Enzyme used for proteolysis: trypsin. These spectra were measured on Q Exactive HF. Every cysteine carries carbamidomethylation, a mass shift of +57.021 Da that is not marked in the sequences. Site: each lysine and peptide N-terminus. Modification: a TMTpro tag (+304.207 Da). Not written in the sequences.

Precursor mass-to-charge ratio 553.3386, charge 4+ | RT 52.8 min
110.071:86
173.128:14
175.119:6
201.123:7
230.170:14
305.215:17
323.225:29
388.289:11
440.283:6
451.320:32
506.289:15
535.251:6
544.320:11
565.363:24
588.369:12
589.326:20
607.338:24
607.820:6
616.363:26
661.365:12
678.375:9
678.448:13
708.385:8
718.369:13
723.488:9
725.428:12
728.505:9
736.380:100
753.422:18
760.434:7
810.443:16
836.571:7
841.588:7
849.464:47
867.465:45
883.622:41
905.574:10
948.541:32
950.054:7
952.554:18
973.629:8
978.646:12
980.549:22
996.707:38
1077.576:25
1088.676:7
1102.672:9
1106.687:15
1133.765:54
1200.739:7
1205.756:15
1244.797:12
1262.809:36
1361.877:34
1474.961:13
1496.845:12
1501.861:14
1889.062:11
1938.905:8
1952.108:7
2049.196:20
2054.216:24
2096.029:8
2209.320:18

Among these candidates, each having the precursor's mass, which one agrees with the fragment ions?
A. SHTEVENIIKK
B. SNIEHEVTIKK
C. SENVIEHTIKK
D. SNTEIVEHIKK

D fits best. Ion matches (b and y): 4 for A, 5 for B, 4 for C and 14 for D.

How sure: 99%
Fragment matches:
- imm(H), 110.071
- cleaved tag, 305.215
- y1, 451.320
- b2, 506.289
- b3-H2O, 589.326
- b3, 607.338
- b8(2+), 607.820
- a4, 708.385
- b4-H2O, 718.369
- b4, 736.380
- b5, 849.464
- y2, 883.622
- b6, 948.541
- y3, 996.707
- b7, 1077.576
- y4, 1133.765
- y5-H2O, 1244.797
- y5, 1262.809
- y6, 1361.877
- y7, 1474.961